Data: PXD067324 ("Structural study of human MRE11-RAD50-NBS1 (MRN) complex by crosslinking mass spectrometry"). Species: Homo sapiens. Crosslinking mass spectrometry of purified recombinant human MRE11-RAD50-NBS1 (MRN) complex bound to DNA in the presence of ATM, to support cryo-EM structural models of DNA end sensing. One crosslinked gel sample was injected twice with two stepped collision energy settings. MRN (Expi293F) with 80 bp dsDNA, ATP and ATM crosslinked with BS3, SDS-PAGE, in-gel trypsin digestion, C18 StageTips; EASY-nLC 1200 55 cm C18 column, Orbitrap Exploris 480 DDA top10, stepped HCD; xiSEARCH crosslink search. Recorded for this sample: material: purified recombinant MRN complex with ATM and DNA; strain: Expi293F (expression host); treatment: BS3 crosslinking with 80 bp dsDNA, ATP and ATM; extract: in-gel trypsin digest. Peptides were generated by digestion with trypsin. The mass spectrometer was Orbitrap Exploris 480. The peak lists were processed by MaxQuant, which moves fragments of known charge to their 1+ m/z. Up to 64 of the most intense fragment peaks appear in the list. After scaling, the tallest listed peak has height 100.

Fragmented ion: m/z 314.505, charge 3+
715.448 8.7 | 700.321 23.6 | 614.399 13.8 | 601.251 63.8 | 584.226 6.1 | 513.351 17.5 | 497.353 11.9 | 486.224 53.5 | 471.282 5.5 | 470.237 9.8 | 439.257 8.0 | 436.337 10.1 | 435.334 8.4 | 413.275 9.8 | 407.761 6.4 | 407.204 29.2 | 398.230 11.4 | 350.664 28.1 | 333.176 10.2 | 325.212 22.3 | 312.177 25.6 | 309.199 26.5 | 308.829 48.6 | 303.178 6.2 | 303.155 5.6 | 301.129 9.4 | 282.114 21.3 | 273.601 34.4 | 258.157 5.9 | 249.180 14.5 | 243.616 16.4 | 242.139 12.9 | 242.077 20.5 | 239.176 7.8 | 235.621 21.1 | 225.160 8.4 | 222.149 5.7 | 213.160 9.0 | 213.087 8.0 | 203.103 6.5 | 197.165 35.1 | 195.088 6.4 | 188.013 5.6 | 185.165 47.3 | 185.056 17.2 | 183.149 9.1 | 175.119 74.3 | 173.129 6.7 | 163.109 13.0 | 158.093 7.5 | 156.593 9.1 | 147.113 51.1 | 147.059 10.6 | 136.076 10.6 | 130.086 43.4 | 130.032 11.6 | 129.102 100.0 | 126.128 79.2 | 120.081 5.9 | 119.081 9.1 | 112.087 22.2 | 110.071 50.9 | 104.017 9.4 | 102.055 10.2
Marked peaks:
175.119,y1
601.251,y4
486.224,y3
110.071,immonium H
308.829,parent-NH3+++
407.204,y6++
350.664,y5++
312.177,y2
700.321,y5
112.087,immonium R-NH3
243.616,y3++
301.129,y4++
156.593,y2++
225.160,b2-NH3
439.257,b4-NH3
158.093,y1-NH3
584.226,y4-NH3
Top candidate: KLVDC[Propionamide]HR
Assignment confidence: very likely
Modified residues: propionamide on C5 | Calculated monoisotopic mass: 940.4913 Da | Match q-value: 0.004 | Source protein: DNA repair protein RAD50 (RAD50, Q92878) | Neutral mass: 940.493 Da